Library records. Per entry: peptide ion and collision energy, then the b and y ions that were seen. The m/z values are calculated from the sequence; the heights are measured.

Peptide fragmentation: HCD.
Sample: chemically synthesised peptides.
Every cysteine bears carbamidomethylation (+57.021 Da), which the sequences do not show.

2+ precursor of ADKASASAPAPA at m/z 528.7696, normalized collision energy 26
187.108	100	y2
258.145	3	y3
315.166	1	b3
351.674	1	b8^2+
355.198	9	y4
386.203	2	b4
400.201	3	b9^2+
426.235	3	y5
435.719	2	b10^2+
473.235	2	b5
484.246	2	b11^2+
513.267	1	y6
544.273	4	b6
584.304	1	y7
631.305	4	b7
671.336	1	y8
702.342	17	b8
742.373	1	y9
799.394	3	b9
870.432	50	b10

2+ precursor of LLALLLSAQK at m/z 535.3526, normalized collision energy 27
147.113	6	y1
227.175	52	b2
275.171	3	y2
298.213	34	b3
346.208	4	y3
411.297	17	b4
433.241	19	y4
478.811	2	y9^2+
524.381	8	b5
546.325	25	y5
659.409	39	y6
772.493	26	y7
843.530	100	y8
956.614	10	y9

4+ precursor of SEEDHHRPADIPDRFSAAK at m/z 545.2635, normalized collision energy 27
147.113	21	y1
217.082	33	b2
340.198	19	y6^2+
446.189	19	b7^2+
481.928	12	y13^3+
502.780	64	y9^2+
527.615	37	y14^3+
573.301	48	y15^3+
587.747	25	b10^2+
598.210	8	b5
611.643	37	y16^3+
644.338	29	y12^2+
654.301	21	b17^3+
654.657	100	y17^3+
677.980	80	b18^3+
697.672	10	y18^3+
750.329	11	b13^2+
790.918	6	y14^2+
891.468	7	y8
980.948	4	b17^2+

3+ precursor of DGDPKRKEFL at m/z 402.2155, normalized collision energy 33
132.102	18	y1
173.056	21	b2
279.170	8	y2
288.083	7	b3
335.169	1	b6^2+
346.708	1	y5^2+
385.135	1	b4
399.217	1	b7^2+
408.213	1	y3
410.756	3	y6^2+
459.282	100	y7^2+
463.738	2	b8^2+
516.795	4	y8^2+
536.308	2	y4
537.272	3	b9^2+
545.306	11	y9^2+
692.409	2	y5
820.504	2	y6
917.557	1	y7

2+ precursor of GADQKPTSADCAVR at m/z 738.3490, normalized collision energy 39
129.066	15	b2
175.119	24	y1
244.093	36	b3
345.224	2	y3
505.255	33	y4
620.282	3	y5
691.319	4	y6
778.351	6	y7
856.416	2	b9
879.399	10	y8
976.452	100	y9
1104.547	5	y10

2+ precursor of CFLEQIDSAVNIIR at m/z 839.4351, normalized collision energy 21
175.119	21	y1
288.203	27	y2
308.106	57	b2
401.287	11	y3
421.190	55	b3
515.330	46	y4
550.233	47	b4
564.822	2	y10^2+
614.398	24	y5
629.344	2	y11^2+
678.292	38	b5
685.436	16	y6
685.886	9	y12^2+
759.420	3	y13^2+
772.468	28	y7
791.376	43	b6
887.495	100	y8
906.403	14	b7
993.435	6	b8
1000.579	54	y9
1064.472	8	b9
1128.637	49	y10
1163.540	15	b10
1257.680	41	y11
1277.583	4	b11
1370.764	25	y12
1390.667	9	b12
1503.751	6	b13

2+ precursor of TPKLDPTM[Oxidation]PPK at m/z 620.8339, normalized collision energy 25
147.113	2	y1
199.108	8	b2
244.166	5	y2
327.203	16	b3
341.218	43	y3
440.287	17	b4
450.728	1	b8^2+
488.254	1	y4
521.784	100	y9^2+
555.314	36	b5
570.310	27	y10^2+
686.354	46	y6
753.414	1	b7
801.381	28	y7
900.450	23	b8
914.465	25	y8
997.502	2	b9
1042.560	8	y9

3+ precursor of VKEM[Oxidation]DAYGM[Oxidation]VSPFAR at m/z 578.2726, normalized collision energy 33
175.119	10	y1
228.171	4	b2
245.642	16	y4^2+
246.156	3	y2
289.158	6	y5^2+
310.141	1	b5^2+
345.660	2	b6^2+
357.213	2	b3
393.224	10	y3
412.210	1	y7^2+
427.192	1	b7^2+
455.702	5	b8^2+
490.277	100	y4
504.249	2	b4
529.220	6	b9^2+
577.309	81	y5
619.276	4	b5
622.270	2	b11^2+
676.378	45	y6
690.313	10	b6
823.413	3	y7
853.376	5	b7
880.435	7	y8
910.398	27	b8
1043.498	1	y9
1057.433	12	b9
1156.501	1	b10

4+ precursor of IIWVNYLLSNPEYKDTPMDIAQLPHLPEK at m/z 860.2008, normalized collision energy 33
147.113	9	y1
227.175	63	b2
276.155	4	y2
312.179	1	y5^2+
360.706	7	y6^2+
373.208	87	y3
413.255	51	b3
417.248	3	y7^2+
481.277	4	y8^2+
486.292	22	y4
512.323	12	b4
516.795	8	y9^2+
573.338	5	y10^2+
623.351	6	y5
626.366	4	b5
630.851	2	y11^2+
720.404	100	y6
741.377	5	y19^3+
744.898	14	y13^2+
779.391	2	y20^3+
789.429	11	b6
795.421	5	y14^2+
808.402	4	y21^3+
833.488	24	y7
846.097	4	y22^3+
852.935	2	y15^2+
883.791	3	y23^3+
902.513	4	b7
916.982	5	y16^2+
961.547	19	y8
975.504	2	b16^2+
976.160	2	y25^3+
998.514	6	y17^2+
1032.584	27	y9
1063.035	2	y18^2+
1111.562	26	y19^2+
1145.668	9	y10
1168.583	11	y20^2+
1203.606	5	b20^2+
1212.099	19	y21^2+
1260.695	10	y11
1268.641	16	y22^2+
1325.183	7	y23^2+
1406.715	4	y24^2+
1463.736	5	y25^2+
1488.788	15	y13
1589.836	4	y14
1704.863	4	y15